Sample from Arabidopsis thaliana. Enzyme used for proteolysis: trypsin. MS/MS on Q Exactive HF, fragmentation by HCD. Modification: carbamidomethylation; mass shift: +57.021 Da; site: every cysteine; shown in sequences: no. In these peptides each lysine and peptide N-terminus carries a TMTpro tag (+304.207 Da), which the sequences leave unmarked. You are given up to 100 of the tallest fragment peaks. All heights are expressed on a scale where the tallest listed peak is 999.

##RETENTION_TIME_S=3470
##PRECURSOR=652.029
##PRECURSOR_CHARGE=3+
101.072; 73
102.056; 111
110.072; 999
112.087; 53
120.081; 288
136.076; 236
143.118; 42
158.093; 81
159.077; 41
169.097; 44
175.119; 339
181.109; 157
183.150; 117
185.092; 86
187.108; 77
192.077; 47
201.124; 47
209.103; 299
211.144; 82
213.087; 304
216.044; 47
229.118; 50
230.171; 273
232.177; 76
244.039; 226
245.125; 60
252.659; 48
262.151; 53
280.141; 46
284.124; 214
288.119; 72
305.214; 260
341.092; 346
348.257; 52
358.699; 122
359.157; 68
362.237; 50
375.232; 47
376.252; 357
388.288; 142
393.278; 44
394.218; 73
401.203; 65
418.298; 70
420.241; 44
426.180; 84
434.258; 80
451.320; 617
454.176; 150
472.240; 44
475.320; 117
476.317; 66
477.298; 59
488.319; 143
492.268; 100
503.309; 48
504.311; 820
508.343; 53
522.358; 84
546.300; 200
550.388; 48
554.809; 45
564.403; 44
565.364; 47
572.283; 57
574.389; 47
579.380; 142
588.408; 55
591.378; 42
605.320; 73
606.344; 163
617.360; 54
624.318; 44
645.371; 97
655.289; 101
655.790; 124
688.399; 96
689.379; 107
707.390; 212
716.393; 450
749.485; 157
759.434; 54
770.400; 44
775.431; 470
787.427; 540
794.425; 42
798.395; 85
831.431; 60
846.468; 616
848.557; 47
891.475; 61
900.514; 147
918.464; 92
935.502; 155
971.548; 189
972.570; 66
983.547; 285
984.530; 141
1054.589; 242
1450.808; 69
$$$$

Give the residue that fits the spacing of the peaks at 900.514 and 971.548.
The gap is 71.034, which matches alanine (A), residue mass 71.037.

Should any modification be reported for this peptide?
No modifications to list.

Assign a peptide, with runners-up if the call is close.
AQPDAIAHASAEIISR
Chance of being right: 0.99
Other possibilities: none

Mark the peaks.
101.07 -> immonium Q, 102.06 -> immonium E, 110.07 -> immonium H, 112.09 -> immonium R-NH3, 158.09 -> y1-NH3, 159.08 -> internal AS, 175.12 -> y1, 181.11 -> internal AH-CO, 185.09 -> internal PD-CO, 201.12 -> internal IS, 209.10 -> internal AH, 213.09 -> internal PD, 245.13 -> y2-NH3, 262.15 -> y2, 280.14 -> internal AHA, 284.12 -> internal PDA, 288.12 -> internal SAE, 305.21 -> whole tag, 348.26 -> a1, 359.16 -> internal ASAE, 375.23 -> y3, 376.25 -> b1, 401.20 -> internal SAEI, 476.32 -> a2, 488.32 -> y4, 492.27 -> y9++, 504.31 -> b2, 546.30 -> b8-NH3++, 554.81 -> b8++, 617.36 -> y5, 688.40 -> y6, 716.39 -> b4, 759.43 -> a5, 770.40 -> b5-NH3, 775.43 -> y7, 787.43 -> b5, 846.47 -> y8, 900.51 -> b6, 971.55 -> b7